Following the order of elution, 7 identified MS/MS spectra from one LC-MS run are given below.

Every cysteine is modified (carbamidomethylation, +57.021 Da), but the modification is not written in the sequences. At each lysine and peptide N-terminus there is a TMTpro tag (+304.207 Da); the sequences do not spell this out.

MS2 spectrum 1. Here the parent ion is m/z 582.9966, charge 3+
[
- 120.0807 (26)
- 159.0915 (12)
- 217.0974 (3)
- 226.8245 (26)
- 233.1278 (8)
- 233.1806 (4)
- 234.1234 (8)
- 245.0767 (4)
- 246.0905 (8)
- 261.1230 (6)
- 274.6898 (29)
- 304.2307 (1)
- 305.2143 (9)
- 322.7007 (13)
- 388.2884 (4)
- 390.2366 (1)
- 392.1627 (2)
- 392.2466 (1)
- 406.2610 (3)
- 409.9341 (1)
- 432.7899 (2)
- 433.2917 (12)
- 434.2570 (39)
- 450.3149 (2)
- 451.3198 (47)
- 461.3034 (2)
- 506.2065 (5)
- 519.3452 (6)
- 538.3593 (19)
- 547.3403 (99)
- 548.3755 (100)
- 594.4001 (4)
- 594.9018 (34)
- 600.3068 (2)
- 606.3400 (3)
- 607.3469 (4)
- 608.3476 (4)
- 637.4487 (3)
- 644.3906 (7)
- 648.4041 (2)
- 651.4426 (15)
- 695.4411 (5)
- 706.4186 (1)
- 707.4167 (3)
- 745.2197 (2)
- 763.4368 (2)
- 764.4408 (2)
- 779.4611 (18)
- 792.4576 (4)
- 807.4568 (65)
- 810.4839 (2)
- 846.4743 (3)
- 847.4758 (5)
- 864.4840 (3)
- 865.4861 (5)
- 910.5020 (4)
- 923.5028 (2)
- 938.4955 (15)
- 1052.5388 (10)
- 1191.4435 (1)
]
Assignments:
120.0807: imm F
233.1278: int. PY-CO
246.0905: int. MN
261.1230: int. PY
274.6898: y2^2
305.2143: cleaved tag
392.1627: int. PYM
406.2610: a1
434.2570: b1
451.3198: y1
506.2065: int. PYMN
519.3452: a2
547.3403: b2
548.3755: y2
644.3906: b3
695.4411: y3
779.4611: a4
792.4576: y4-NH3
807.4568: b4
910.5020: a5
923.5028: y5-NH3
938.4955: b5
1052.5388: b6
Best candidate: ELPYMNFPK
Confidence: confident, 99%
Not ruled out: nothing close
Modified residues: only the fixed ones | Formula: C70[13C]14H129N13[15N]4O20S | Monoisotopic mass: 1745.9672 Da

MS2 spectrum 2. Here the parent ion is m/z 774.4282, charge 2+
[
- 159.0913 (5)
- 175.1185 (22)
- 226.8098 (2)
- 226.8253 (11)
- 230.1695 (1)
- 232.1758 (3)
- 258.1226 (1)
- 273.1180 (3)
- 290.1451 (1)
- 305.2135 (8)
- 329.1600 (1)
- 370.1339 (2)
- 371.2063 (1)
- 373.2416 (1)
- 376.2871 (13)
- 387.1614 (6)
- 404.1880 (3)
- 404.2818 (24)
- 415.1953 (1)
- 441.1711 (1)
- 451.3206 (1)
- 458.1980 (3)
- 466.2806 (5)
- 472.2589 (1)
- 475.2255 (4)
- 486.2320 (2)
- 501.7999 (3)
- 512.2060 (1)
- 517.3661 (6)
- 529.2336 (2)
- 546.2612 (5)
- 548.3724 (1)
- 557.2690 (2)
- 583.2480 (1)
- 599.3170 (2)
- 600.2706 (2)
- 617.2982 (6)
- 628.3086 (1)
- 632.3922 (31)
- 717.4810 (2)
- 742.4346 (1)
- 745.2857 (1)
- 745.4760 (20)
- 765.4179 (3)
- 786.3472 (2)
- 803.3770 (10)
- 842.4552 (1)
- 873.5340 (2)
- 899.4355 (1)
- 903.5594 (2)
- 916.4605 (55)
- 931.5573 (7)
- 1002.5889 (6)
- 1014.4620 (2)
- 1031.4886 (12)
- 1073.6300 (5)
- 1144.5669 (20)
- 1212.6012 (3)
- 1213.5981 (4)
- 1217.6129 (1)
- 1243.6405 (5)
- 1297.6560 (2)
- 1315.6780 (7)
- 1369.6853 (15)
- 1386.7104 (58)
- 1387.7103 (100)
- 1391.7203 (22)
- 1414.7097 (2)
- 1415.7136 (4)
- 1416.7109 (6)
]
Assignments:
159.0913: imm W
175.1185: y1
258.1226: int. WA
273.1180: y2-NH3
290.1451: y2
305.2135: cleaved tag
329.1600: int. WAA
371.2063: int. IWA
376.2871: a1
387.1614: y3-NH3
404.1880: y3
404.2818: b1
415.1953: int. DIW
458.1980: y4-NH3
475.2255: y4
486.2320: int. DIWA
517.3661: b2
529.2336: y5-NH3
546.2612: y5
600.2706: y6-NH3
617.2982: y6
632.3922: b3
717.4810: a4
745.4760: b4
765.4179: parent-H2O^2
786.3472: y7-NH3
803.3770: y7
899.4355: y8-NH3
903.5594: a5
916.4605: y8
931.5573: b5
1002.5889: b6
1014.4620: y9-NH3
1031.4886: y9
1073.6300: b7
1144.5669: y10
Best candidate: VIDIWAAANDR
Confidence: confident, 99%
Not ruled out: nothing close
Modified residues: only the fixed ones | Formula: C63[13C]7H111N17[15N]2O20 | Monoisotopic mass: 1546.8428 Da

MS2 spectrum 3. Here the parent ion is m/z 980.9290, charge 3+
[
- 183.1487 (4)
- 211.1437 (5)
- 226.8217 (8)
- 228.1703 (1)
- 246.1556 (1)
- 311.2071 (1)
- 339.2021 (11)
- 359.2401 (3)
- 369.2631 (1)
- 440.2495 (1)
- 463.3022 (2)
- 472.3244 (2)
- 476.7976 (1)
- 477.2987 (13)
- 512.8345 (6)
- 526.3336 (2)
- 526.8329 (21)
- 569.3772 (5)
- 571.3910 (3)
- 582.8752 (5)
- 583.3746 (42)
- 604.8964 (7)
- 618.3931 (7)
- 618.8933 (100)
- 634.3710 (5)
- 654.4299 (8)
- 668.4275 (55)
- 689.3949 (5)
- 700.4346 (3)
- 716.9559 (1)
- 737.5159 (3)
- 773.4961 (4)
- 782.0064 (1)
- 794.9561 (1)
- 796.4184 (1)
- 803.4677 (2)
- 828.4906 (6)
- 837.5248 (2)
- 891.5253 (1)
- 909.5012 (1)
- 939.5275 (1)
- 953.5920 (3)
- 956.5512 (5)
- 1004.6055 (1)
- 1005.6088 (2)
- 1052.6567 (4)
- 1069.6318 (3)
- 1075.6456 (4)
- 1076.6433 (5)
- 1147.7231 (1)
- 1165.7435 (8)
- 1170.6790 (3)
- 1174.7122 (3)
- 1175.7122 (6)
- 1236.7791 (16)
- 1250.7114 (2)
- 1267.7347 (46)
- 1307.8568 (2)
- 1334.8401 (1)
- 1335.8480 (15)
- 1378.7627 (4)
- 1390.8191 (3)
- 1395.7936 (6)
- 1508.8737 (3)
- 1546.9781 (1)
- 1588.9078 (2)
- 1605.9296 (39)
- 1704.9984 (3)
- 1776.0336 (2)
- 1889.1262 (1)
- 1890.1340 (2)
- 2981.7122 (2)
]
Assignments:
183.1487: int. PL-CO
211.1437: int. PL
246.1556: y2
339.2021: int. PLQ
359.2401: y3
369.2631: b1^2
440.2495: int. LQPT
472.3244: y4
477.2987: b3^2
526.8329: b4^2
571.3910: y5
583.3746: b5^2
618.8933: b6^2
634.3710: y11^2
668.4275: b7^2
689.3949: y12-H2O^2
700.4346: y6
716.9559: b8^2
737.5159: b1
773.4961: b9^2
794.9561: y14-NH3^2
803.4677: y14^2
828.4906: y7
837.5248: b10^2
939.5275: y8-NH3
953.5920: b3
956.5512: y8
1052.6567: b4
1069.6318: y9
1147.7231: b5-H2O
1165.7435: b5
1170.6790: y10
1236.7791: b6
1250.7114: y11-NH3
1267.7347: y11
1307.8568: a7
1335.8480: b7
1378.7627: y12-NH3
1395.7936: y12
1508.8737: y13
1588.9078: y14-NH3
1605.9296: y14
1704.9984: y15
1776.0336: y16
1889.1262: y17
1890.1340: y17 M+1
Best candidate: KSEVLAVPLQPTLQQEVILAR
Confidence: confident, 99%
Not ruled out: nothing close
Modified residues: only the fixed ones | Formula: C121[13C]14H232N30[15N]4O37 | Monoisotopic mass: 2939.7669 Da

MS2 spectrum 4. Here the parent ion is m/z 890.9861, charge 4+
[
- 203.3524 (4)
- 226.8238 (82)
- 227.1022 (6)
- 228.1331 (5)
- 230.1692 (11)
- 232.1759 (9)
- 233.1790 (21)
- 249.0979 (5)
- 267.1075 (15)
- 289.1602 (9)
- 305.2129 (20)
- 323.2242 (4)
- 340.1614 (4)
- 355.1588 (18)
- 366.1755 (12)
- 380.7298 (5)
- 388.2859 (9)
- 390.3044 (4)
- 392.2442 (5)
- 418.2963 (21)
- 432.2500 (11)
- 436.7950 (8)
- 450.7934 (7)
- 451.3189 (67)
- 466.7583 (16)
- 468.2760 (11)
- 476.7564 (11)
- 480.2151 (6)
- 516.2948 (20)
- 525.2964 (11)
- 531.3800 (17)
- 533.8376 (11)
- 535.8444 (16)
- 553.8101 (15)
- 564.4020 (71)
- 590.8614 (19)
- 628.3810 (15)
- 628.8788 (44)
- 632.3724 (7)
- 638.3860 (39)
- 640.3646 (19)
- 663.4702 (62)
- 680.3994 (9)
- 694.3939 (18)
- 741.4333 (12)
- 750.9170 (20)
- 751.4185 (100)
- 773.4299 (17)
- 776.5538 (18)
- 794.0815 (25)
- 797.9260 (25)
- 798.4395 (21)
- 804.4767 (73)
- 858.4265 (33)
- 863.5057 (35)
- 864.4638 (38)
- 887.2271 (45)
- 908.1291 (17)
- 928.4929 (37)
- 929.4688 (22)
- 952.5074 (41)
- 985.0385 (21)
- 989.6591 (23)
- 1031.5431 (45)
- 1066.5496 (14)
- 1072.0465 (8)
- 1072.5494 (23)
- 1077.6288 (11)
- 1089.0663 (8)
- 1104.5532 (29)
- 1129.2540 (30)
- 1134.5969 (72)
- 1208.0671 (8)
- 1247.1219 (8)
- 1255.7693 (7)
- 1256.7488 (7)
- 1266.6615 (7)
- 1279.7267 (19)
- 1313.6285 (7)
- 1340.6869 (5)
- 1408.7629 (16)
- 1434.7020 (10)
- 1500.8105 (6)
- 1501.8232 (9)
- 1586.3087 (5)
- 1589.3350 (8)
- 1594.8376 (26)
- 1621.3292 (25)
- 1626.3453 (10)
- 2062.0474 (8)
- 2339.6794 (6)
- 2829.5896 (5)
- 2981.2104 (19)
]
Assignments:
305.2129: cleaved tag
392.2442: b1
451.3189: y1
533.8376: b4^2
564.4020: y2
590.8614: b5^2
628.3810: y8^2
663.4702: y3
773.4299: b8^2
776.5538: y4
989.6591: y6
1255.7693: y8
Best candidate: SKLENM[+15.9949]FANMTEGEVHEVNIVLK
Confidence: probable, 85%
Not ruled out: nothing close
Modified residues: oxidation on M6 | Formula: C138[13C]21H261N33[15N]6O47S2 | Monoisotopic mass: 3559.9200 Da

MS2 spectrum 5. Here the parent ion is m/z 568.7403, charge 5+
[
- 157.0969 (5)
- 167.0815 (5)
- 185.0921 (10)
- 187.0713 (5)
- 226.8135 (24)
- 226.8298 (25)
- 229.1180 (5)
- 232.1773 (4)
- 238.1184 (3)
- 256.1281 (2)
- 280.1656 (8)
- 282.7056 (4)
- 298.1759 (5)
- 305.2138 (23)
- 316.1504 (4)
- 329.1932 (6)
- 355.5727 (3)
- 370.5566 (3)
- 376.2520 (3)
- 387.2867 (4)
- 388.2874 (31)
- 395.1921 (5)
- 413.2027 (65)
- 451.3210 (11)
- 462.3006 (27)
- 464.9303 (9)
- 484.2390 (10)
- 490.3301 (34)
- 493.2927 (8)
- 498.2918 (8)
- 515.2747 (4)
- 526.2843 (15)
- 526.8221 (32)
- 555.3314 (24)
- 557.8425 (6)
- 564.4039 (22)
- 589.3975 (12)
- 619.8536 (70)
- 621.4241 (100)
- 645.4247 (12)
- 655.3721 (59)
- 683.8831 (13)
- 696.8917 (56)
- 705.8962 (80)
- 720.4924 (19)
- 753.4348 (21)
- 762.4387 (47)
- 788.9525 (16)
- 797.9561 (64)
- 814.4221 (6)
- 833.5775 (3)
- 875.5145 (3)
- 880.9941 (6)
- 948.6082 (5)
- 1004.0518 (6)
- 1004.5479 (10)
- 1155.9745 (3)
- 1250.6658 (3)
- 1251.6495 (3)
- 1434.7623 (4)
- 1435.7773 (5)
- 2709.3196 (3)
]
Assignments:
157.0969: int. VG
167.0815: int. PS-H2O
185.0921: int. PS
187.0713: int. EG
229.1180: int. LD
238.1184: int. APS-H2O
256.1281: int. APS
280.1656: int. PSL-H2O
282.7056: y2^2
298.1759: int. PSL
305.2138: cleaved tag
316.1504: int. SLD
413.2027: int. PSLD
462.3006: b2^2
490.3301: int. GK
526.2843: int. PSLDL
526.8221: b3^2
555.3314: b4^2
564.4039: y2
589.3975: int. VGK
619.8536: b5^2
621.4241: y3
655.3721: b6^2
696.8917: b7-H2O^2
705.8962: b7^2
720.4924: y4
753.4348: b8-H2O^2
762.4387: b8^2
788.9525: b9-H2O^2
797.9561: b9^2
833.5775: y5
880.9941: b11-H2O^2
948.6082: y6
1004.0518: b13^2
1004.5479: b13^2 M+1
Best candidate: WKEGEATLAPSLDLVGKI
Confidence: confident, 99%
Not ruled out: nothing close
Modified residues: only the fixed ones | Formula: C112[13C]21H218N24[15N]6O36 | Monoisotopic mass: 2838.6677 Da

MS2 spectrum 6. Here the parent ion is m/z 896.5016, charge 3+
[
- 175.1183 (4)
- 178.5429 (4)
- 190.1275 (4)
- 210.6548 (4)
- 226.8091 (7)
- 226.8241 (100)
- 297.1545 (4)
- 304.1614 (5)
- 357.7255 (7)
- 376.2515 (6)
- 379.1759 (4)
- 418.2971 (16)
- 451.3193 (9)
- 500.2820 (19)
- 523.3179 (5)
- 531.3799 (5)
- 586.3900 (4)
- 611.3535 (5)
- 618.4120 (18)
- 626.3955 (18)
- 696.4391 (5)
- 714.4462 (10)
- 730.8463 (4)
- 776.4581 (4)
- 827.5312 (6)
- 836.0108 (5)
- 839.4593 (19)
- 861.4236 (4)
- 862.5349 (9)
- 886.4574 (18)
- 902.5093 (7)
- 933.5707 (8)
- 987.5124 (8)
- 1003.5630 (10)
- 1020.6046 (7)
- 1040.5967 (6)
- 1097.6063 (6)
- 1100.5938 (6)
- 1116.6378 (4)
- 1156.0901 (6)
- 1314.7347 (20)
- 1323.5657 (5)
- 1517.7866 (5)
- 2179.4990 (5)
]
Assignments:
175.1183: y1
297.1545: int. PAQ
418.2971: b1
586.3900: b3
626.3955: y6
696.4391: b4-H2O
714.4462: b4
827.5312: b5
902.5093: y8
1003.5630: y9
1040.5967: b8-H2O
1116.6378: y10
1314.7347: y12
Best candidate: LPAQLSGSLSDPTLTFEPGALLR
Confidence: probable, 90%
Not ruled out: nothing close
Modified residues: only the fixed ones | Formula: C115[13C]7H200N28[15N]2O37 | Monoisotopic mass: 2686.4866 Da

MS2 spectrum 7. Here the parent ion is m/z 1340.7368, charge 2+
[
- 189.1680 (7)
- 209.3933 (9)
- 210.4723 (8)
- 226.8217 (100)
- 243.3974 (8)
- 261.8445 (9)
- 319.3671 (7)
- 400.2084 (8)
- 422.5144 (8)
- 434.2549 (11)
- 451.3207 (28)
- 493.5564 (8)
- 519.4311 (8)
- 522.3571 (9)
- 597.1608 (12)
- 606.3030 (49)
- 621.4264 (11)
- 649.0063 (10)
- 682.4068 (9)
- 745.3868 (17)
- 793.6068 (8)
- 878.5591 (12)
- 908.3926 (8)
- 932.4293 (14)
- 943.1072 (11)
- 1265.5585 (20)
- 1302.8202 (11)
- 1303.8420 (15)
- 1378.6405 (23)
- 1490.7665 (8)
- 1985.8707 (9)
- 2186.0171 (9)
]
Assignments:
434.2549: b1
451.3207: y1
522.3571: y2
606.3030: b3
621.4264: y3
878.5591: y6
932.4293: b6
1265.5585: b9
1302.8202: y10
1378.6405: b10
Best candidate: EGDPNDFADIPTLLSGLVAK
Confidence: probable, 90%
Not ruled out: nothing close
Modified residues: only the fixed ones | Formula: C108[13C]14H196N24[15N]4O38 | Monoisotopic mass: 2679.4616 Da

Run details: Enzymatic digestion was performed using trypsin. The mass spectrometer used for acquisition was Orbitrap Fusion Lumos.